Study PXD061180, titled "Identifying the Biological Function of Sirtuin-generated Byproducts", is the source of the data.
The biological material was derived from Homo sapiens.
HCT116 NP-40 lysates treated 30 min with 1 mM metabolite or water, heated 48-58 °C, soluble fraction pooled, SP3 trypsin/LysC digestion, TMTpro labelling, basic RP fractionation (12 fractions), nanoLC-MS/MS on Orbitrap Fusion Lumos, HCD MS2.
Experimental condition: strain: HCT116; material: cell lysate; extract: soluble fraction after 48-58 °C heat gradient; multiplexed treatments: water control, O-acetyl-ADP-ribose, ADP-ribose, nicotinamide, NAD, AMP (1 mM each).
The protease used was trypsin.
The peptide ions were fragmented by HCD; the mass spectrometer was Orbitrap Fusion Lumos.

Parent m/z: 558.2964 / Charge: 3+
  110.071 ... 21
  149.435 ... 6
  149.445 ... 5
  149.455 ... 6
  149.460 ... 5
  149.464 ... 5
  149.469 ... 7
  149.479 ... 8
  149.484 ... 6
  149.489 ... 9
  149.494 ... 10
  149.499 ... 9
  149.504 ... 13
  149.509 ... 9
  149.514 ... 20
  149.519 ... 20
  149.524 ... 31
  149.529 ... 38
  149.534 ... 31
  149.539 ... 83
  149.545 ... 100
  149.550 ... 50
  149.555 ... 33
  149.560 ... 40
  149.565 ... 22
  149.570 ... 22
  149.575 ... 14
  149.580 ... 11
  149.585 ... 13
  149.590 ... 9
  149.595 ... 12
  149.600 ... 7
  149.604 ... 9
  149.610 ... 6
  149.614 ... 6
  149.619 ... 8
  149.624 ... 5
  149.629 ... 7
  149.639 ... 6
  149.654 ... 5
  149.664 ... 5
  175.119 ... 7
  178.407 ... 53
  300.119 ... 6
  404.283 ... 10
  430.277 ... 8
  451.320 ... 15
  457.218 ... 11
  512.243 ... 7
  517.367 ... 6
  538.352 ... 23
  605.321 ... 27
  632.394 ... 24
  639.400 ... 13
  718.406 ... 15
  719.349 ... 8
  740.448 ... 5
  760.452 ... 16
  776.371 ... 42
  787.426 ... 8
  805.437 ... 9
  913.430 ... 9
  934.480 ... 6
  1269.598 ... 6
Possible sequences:
#1 [TMTpro]-VIDQHGC[Carbamidomethyl]EAIAR	0.99
Molecular formula: C64[13C]7H118N20[15N]2O22S; Calculated monoisotopic mass: 1671.8687 Da; Precursor mass error: -0.8 ppm; Matched intensity: 16%; Bond coverage: 8 of 11; Protein: RILP-like protein 1 (RILPL1, Q5EBL4); Residues: 41-52; Precursor neutral mass: 1671.867 Da; Order taken from the database: C7-E8, A9-A11
Annotated peaks: 110.071 -> H immonium | 175.119 -> y1 | 404.283 -> b1 | 430.277 -> y4 | 457.218 -> y8^2 | 512.243 -> y9-18^2 | 517.367 -> b2 | 632.394 -> b3 | 719.349 -> y6 | 760.452 -> b4 | 776.371 -> y7 | 913.430 -> y8 | 1269.598 -> y11